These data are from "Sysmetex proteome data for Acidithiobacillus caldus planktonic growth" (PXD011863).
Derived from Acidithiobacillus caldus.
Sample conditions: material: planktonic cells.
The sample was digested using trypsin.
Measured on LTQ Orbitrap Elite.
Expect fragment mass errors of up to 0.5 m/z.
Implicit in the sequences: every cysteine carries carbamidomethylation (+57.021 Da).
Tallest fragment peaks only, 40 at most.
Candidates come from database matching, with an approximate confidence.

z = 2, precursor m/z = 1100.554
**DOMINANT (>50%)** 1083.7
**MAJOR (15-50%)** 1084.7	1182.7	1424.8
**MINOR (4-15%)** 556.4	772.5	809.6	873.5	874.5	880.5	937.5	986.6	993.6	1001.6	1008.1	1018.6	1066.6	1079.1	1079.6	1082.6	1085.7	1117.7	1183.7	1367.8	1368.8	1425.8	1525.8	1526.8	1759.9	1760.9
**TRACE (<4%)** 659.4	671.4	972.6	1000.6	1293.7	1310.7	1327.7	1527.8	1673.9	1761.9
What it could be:
1. GQAAISFTGGQVPITTDSAHNK - near certain
Mods: none; Formula: C94H150N28O33; Calculated monoisotopic mass: 2199.0920 Da; Intensity explained: 82%; Backbone bonds with an ion: 13 of 21; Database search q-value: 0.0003; Precursor neutral mass: 2199.093 Da
Ions assigned: 556.4 [y5+]; 671.4 [y6+]; 772.5 [y7+]; 986.6 [y9+]; 1083.7 [y10+]; 1182.7 [y11+]; 1367.8 [y13+]; 1424.8 [y14+]; 1525.8 [y15+]; 1759.9 [y17+]; 880.5 [y17++]; 972.6 [y19++]; 1008.1 [y20++]; 1018.6 [b11+]; 1117.7 [b12+]; 1327.7 [b14+]; 1066.6 [y10-NH3+]; 1293.7 [y12-NH3+]; 1000.6 [b11-H2O+]; 1001.6 [b11-NH3+]; 873.5 [y8+ or b10-NH3+]; 1084.7 [y10+ isotope]; 1183.7 [y11+ isotope]; 1368.8 [y13+ isotope]; 1425.8 [y14+ isotope]; 1526.8 [y15+ isotope]; 1760.9 [y17+ isotope]